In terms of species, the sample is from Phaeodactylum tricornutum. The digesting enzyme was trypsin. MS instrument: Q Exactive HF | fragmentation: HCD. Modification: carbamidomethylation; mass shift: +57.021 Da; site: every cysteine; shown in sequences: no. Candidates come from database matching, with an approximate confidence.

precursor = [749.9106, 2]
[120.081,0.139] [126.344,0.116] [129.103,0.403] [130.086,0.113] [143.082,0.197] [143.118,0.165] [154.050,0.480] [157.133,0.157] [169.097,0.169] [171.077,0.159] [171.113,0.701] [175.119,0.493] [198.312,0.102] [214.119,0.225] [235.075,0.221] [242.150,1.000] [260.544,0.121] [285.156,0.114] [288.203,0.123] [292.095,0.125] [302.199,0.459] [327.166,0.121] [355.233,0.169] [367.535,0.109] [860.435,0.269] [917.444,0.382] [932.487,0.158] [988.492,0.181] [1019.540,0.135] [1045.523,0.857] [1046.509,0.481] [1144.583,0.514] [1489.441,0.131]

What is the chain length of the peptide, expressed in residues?
17 residues.

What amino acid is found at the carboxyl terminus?
It is arginine (R).

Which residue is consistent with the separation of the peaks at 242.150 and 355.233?
Gap 113.083: leucine or isoleucine (L/I), residue mass 113.084.

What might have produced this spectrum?
VAAIVGAGPGNGAAFAR 99%

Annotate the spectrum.
120.08 = imm F | 143.08 = AA internal | 143.12 = a2 | 171.11 = b2 | 175.12 = y1 | 242.15 = b3 | 285.16 = VGAG internal | 355.23 = b4 | 860.44 = y9 | 988.49 = y11 | 1045.52 = y12 | 1144.58 = y13

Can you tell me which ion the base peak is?
Assignment for m/z 242.150: b3, i.e. the first 3 residues (VAA), charge 1+.

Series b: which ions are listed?
b2, b3 and b4.

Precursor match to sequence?
That is an error of +1.0 ppm, since the calculated m/z is 749.9099.